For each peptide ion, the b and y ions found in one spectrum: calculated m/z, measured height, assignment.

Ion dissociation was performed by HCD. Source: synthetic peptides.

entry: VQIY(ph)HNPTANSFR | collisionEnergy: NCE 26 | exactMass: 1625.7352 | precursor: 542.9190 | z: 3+
# mz,Relative,Annotation
228.134,30,b2
396.704,18,y7(2+)
409.219,4,y3
418.179,10,b6(2+)
453.725,1,y8(2+)
517.229,3,b8(2+)
522.255,8,y9(2+)
523.262,16,y4
594.299,25,y5
643.769,21,y10(2+)
695.347,7,y6
700.311,100,y11(2+)
721.307,2,b5
764.341,11,y12(2+)
792.400,25,y7
835.350,10,b6
906.443,5,y8
$$$$

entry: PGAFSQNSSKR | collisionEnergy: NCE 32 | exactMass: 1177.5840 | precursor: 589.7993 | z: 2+
# mz,Relative,Annotation
155.081,67,b2
175.119,50,y1
226.119,100,b3
373.187,14,b4
403.709,11,y7(2+)
477.244,42,y8(2+)
512.762,42,y9(2+)
541.273,78,y10(2+)
591.321,44,y5
719.379,31,y6
806.411,100,y7
953.480,89,y8
1004.480,19,b10
1024.517,28,y9
1081.538,69,y10
$$$$

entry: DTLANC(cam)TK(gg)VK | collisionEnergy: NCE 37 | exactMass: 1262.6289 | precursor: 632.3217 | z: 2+
# mz,Relative,Annotation
147.113,20,y1
217.082,62,b2
246.181,16,y2
330.166,22,b3
401.203,9,b4
488.319,37,y3
515.246,3,b5
524.284,2,y8(2+)
589.367,40,y4
749.397,48,y5
863.440,89,y6
934.477,100,y7
1047.562,17,y8
$$$$

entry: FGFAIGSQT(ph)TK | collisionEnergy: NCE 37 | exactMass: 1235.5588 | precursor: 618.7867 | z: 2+
# mz,Relative,Annotation
147.113,34,y1
205.097,78,b2
248.160,19,y2
352.166,100,b3
423.203,24,b4
644.265,18,y5
701.287,94,y6
814.371,35,y7
885.408,33,y8
1032.476,7,y9
1089.498,6,y10
$$$$